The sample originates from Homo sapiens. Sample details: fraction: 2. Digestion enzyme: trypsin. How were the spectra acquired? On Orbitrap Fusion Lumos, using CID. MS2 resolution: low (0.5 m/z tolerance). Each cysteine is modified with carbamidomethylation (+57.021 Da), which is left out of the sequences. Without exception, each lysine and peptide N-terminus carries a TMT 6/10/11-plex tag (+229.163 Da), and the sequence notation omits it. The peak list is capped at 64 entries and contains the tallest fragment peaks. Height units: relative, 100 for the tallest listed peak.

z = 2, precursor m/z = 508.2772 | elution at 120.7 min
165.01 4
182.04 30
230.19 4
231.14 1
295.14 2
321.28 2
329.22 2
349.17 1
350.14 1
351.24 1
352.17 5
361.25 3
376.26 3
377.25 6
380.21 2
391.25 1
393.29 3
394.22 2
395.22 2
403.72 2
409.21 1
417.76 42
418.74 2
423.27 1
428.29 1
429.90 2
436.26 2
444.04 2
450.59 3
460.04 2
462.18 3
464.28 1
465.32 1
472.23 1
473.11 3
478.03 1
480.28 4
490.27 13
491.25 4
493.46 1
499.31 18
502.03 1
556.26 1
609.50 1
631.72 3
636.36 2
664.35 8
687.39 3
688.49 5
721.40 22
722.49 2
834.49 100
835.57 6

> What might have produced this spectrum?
{"VMGFGLY": "very high, 99%"}

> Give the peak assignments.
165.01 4 y1-NH3
182.04 30 y1
230.19 4 unknown
231.14 1 unknown
295.14 2 y2
321.28 2 unknown
329.22 2 b1
349.17 1 unknown
350.14 1 unknown
351.24 1 unknown
352.17 5 y3
361.25 3 unknown
376.26 3 unknown
377.25 6 unknown
380.21 2 unknown
391.25 1 unknown
393.29 3 unknown
394.22 2 unknown
395.22 2 unknown
403.72 2 unknown
409.21 1 unknown
417.76 42 unknown
418.74 2 unknown
423.27 1 unknown
428.29 1 unknown
429.90 2 unknown
436.26 2 unknown
444.04 2 unknown
450.59 3 unknown
460.04 2 unknown
462.18 3 unknown
464.28 1 unknown
465.32 1 unknown
472.23 1 unknown
473.11 3 unknown
478.03 1 unknown
480.28 4 unknown
490.27 13 unknown
491.25 4 unknown
493.46 1 unknown
499.31 18 unknown
502.03 1 unknown
556.26 1 unknown
609.50 1 unknown
631.72 3 unknown
636.36 2 unknown
664.35 8 b4
687.39 3 y6
688.49 5 unknown
721.40 22 b5
722.49 2 b5 13C
834.49 100 b6
835.57 6 b6 13C

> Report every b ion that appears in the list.
b1, b4, b5 and b6.

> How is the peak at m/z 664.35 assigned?
The identity of the m/z 664.35 peak is b4: the first 4 residues (VMGF), charge 1+.

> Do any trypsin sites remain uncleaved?
No missed sites.